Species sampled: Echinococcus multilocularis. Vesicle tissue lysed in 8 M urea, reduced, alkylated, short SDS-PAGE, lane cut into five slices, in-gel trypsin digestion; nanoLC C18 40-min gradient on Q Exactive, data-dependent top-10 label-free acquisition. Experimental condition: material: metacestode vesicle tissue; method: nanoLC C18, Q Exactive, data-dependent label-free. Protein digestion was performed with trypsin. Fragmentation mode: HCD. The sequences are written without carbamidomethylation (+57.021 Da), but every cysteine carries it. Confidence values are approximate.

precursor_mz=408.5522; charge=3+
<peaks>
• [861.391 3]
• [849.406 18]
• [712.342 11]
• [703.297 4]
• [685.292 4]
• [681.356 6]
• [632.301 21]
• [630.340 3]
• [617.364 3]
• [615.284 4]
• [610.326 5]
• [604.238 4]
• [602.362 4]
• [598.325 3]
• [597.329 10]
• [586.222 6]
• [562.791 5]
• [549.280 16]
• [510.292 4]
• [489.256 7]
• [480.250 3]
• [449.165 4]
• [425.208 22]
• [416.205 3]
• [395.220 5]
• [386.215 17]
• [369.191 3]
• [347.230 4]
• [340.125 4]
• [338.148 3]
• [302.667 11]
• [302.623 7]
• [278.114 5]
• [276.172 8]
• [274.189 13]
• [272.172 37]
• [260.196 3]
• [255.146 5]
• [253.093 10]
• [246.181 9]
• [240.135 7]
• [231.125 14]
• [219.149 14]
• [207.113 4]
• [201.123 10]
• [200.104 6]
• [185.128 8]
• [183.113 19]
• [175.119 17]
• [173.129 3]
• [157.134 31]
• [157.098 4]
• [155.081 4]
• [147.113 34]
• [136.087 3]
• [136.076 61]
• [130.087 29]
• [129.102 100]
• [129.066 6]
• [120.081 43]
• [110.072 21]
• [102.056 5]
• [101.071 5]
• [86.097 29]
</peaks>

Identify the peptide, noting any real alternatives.
VFKHDSYTVK
Confidence: 0.99

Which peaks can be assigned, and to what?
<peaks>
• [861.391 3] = none
• [849.406 18] = y7
• [712.342 11] = none
• [703.297 4] = none
• [685.292 4] = none
• [681.356 6] = none
• [632.301 21] = none
• [630.340 3] = none
• [617.364 3] = none
• [615.284 4] = none
• [610.326 5] = none
• [604.238 4] = none
• [602.362 4] = none
• [598.325 3] = none
• [597.329 10] = y5
• [586.222 6] = none
• [562.791 5] = y9++
• [549.280 16] = none
• [510.292 4] = y4
• [489.256 7] = y8++
• [480.250 3] = y8-H2O++
• [449.165 4] = none
• [425.208 22] = y7++
• [416.205 3] = y7-H2O++
• [395.220 5] = none
• [386.215 17] = none
• [369.191 3] = none
• [347.230 4] = y3
• [340.125 4] = internal HDS
• [338.148 3] = none
• [302.667 11] = none
• [302.623 7] = none
• [278.114 5] = none
• [276.172 8] = none
• [274.189 13] = none
• [272.172 37] = none
• [260.196 3] = none
• [255.146 5] = none
• [253.093 10] = none
• [246.181 9] = y2
• [240.135 7] = none
• [231.125 14] = none
• [219.149 14] = a2
• [207.113 4] = none
• [201.123 10] = none
• [200.104 6] = none
• [185.128 8] = none
• [183.113 19] = none
• [175.119 17] = none
• [173.129 3] = none
• [157.134 31] = none
• [157.098 4] = none
• [155.081 4] = none
• [147.113 34] = y1
• [136.087 3] = none
• [136.076 61] = Imm-Y
• [130.087 29] = y1-NH3
• [129.102 100] = y1-H2O
• [129.066 6] = none
• [120.081 43] = Imm-F
• [110.072 21] = Imm-H
• [102.056 5] = none
• [101.071 5] = none
• [86.097 29] = none
</peaks>

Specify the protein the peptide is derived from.
S-formylglutathione hydrolase (EmuJ_000438400, A0A068XXJ5), residues 18 to 27.

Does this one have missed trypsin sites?
n = 1; after K3.

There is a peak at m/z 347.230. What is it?
That peak, m/z 347.230, is y3: the last 3 residues (TVK), charge 1+.

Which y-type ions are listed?
y1, y2, y3, y4, y5, y7, y8 and y9.